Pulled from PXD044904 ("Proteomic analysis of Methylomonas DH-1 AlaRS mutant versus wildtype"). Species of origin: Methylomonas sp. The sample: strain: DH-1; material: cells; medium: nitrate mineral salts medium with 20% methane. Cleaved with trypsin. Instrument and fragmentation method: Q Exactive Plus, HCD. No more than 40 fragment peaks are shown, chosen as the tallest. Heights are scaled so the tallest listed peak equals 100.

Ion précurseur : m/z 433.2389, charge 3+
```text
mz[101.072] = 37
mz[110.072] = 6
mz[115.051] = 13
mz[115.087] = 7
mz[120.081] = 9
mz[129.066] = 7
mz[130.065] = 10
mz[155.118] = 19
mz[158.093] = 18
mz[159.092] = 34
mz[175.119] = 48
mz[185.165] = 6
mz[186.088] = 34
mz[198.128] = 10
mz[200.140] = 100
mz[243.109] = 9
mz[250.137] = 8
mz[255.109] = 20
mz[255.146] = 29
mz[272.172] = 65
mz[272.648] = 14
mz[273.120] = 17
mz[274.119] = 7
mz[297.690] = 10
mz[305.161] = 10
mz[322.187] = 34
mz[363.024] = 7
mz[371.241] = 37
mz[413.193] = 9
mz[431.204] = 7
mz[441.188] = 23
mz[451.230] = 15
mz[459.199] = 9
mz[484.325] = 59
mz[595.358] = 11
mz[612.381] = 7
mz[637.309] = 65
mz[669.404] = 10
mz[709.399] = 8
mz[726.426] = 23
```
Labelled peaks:
175.119: y1
272.172: y2
371.241: y3
484.325: y4
612.381: y5
669.404: y6
726.426: y7
129.066: b1
186.088: b2
273.120: b3
459.199: b4
255.146: y2-NH3
595.358: y5-NH3
709.399: y7-NH3
255.109: b3-H2O
441.188: b4-H2O
101.072: a1
158.093: a2
431.204: a4
115.051: int. GG
243.109: int. GGQ
274.119: int. SW
159.092: imm(W)
Rank 1: [Carbamidomethyl]-AGSWIGGQLVPR
Certainty: 90%
Mods: carbamidomethylation on the N-terminus
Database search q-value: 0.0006
Observed mass: 1296.695 Da
Stretches of unproven order: none